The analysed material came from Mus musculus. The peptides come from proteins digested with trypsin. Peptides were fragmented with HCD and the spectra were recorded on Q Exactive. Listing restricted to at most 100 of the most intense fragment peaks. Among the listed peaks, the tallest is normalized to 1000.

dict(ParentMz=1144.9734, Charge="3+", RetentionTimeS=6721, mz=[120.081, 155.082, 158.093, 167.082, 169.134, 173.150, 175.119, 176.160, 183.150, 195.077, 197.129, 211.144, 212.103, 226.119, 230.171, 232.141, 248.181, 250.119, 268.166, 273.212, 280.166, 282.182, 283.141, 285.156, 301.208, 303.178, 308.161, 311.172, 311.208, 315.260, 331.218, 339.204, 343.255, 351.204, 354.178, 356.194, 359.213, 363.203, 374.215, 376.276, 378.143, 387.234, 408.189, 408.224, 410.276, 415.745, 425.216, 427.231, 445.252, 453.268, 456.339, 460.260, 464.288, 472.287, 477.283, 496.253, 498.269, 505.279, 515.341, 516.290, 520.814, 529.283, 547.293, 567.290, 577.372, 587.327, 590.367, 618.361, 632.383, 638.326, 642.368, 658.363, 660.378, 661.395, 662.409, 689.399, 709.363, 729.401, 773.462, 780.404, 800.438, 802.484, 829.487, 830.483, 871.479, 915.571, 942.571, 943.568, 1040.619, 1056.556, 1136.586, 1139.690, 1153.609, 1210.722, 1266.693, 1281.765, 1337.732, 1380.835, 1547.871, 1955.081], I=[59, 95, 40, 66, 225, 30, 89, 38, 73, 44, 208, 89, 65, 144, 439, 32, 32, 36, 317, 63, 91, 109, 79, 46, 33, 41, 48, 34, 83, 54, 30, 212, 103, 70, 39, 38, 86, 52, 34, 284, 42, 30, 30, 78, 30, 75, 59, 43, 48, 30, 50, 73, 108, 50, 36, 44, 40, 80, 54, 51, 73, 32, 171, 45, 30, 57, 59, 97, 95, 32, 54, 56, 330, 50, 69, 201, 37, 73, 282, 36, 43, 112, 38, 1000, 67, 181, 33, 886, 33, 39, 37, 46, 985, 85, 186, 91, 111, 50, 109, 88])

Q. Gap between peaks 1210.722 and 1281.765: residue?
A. It works out to 71.043, which fits alanine (A) (residue mass 71.037).

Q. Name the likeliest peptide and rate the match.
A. [+229.1629]-ETSLLGLPVAAVPGALS[+79.9663]PLAIPNAAAAAAAAAAGR - 0.99

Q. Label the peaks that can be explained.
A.
155.08,int(PG)
158.09,y1-NH3
169.13,int(PV-CO)
175.12,y1
183.15,int(LP-CO)
197.13,int(PV)
211.14,int(LP)
212.10,int(PN)
226.12,int(PGA)
230.17,tag ion
232.14,y2
268.17,int(GLP)
282.18,int(PLA)
283.14,int(PNA)
285.16,int(AAAA)
303.18,y3
331.22,a1
339.20,int(PVAA)
354.18,int(PNAA)
359.21,b1
374.22,y4
378.14,int(LS[+79.9663]P)
425.22,int(PNAAA)
445.25,y5
460.26,b2
496.25,int(PNAAAA)
516.29,y6
529.28,b3-H2O
547.29,b3
587.33,y7
632.38,a4
642.37,b4-H2O
658.36,y8
660.38,b4
729.40,y9
773.46,b5
800.44,y10
802.48,a6
830.48,b6
871.48,y11
915.57,a7
943.57,b7
1040.62,b8
1056.56,y13
1136.59,y14-NH3
1139.69,b9
1153.61,y14
1210.72,b10
1266.69,y15
1281.77,b11
1337.73,y16
1380.84,b12
1547.87,y18
1955.08,y23-H3PO4

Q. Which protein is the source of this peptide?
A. Polypyrimidine tract binding protein 2 (Ptbp2, A0A0G2JFV8), residues 61 to 95.

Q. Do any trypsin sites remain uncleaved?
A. Zero.